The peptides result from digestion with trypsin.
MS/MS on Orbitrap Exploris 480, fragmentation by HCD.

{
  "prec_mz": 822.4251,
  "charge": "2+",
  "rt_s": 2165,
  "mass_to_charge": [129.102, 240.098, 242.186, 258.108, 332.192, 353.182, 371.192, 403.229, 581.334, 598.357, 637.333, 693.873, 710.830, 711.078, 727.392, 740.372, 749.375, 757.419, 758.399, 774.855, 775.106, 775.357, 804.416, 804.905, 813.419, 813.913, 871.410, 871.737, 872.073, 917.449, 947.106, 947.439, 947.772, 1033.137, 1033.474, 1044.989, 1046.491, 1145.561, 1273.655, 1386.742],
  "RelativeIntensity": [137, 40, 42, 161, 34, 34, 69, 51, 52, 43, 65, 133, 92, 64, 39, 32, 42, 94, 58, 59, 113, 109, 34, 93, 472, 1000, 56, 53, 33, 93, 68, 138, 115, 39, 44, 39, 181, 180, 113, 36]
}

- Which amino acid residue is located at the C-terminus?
  That is lysine (K).

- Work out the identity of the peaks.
  y3 = 332.192, y4 = 403.229, y7 = 757.419, y8 = 917.449, y9 = 1046.491, y10 = 1145.561, y11 = 1273.655, y11^2 = 637.333, y12 = 1386.742, y12^2 = 693.873, y13^2 = 758.399, b2 = 258.108, b3 = 371.192, b5 = 598.357, b6 = 727.392, b13^2 = 749.375, y1-18 = 129.102, b2-18 = 240.098, b3-18 = 353.182, b5-17 = 581.334, b13-18^2 = 740.372, p-18^2 = 813.419, p-17^2 = 813.913, IK internal = 242.186

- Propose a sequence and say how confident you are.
  QEIKVEC(cam)PKEANAK
Confidence: confident, 99%

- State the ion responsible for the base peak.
  The peak at m/z 813.913 is assigned to p-17^2, which represents the whole peptide after loss of ammonia.

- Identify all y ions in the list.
  y3, y4, y7, y8, y9, y10, y11, y12 and y13.

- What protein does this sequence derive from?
  Methylmalonyl-CoA mutase small subunit (BT_2091, Q8A5Z5, Bacteroides thetaiotaomicron), residues 86 to 99; it is shared, with other genes numbering 1.

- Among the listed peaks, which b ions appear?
  b2, b3, b5, b6 and b13.